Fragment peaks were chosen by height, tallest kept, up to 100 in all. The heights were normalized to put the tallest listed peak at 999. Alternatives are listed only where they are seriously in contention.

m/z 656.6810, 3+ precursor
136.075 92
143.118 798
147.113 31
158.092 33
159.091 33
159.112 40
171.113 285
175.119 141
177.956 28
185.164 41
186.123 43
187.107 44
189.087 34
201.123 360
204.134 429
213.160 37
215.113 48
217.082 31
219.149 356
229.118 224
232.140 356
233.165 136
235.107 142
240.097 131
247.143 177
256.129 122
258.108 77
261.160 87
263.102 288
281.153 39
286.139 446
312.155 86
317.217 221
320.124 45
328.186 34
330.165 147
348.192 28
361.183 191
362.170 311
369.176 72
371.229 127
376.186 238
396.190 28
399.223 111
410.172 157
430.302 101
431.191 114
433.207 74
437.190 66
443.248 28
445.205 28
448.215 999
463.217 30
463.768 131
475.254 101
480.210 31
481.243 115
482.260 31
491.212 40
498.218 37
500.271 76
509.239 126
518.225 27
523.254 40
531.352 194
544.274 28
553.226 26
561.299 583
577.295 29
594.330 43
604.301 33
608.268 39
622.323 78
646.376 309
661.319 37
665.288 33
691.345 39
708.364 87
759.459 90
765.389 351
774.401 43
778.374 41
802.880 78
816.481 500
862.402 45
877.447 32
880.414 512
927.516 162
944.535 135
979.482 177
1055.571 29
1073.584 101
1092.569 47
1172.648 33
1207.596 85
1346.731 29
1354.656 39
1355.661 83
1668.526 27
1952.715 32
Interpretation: VFDFISSVEQGIDTLIGK
Reliability: 0.99
Elemental formula: C90H142N20O29
Theoretical neutral mass: 1967.0252 Da
Error: -2.0 ppm
Cleavages seen: 15 of 17
Neutral mass: 1967.021 Da
Order taken from the database: V1-F2
Fragment assignments: y1 (147.113); y2 (204.134); y3 (317.217); y3++ (159.112); y4 (430.302); y5 (531.352); y6 (646.376); y7 (759.459); y8 (816.481); y9 (944.535); y10 (1073.584); y11 (1172.648); b2 (247.143); b3 (362.170); b4 (509.239); b5 (622.323); y2-H2O (186.123); y2-NH3 (187.107); y7-H2O++ (371.229); y9-NH3 (927.516); y9-H2O++ (463.768); y10-H2O (1055.571); b6-H2O (691.345); b7-H2O (778.374); b8-H2O (877.447); a2 (219.149); a4 (481.243); a5 (594.330); internal GID (286.139); internal IDT-H2O (312.155); internal IDT (330.165); internal FIS (348.192); internal DFI (376.186); internal FDF (410.172); internal IDTL (443.248); internal DFIS (463.217); internal FDFI (523.254)

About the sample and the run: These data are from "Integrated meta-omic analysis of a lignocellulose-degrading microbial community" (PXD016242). The sample: organism: SEM1b microbial consortium (Ruminiclostridium thermocellum, Coprothermobacter proteolyticus, Methanothermobacter thermautotrophicus and others); material: cells from culture; medium: spruce cellulose medium; time: 18 h. Protease: trypsin. Recorded with HCD fragmentation (instrument: Q Exactive).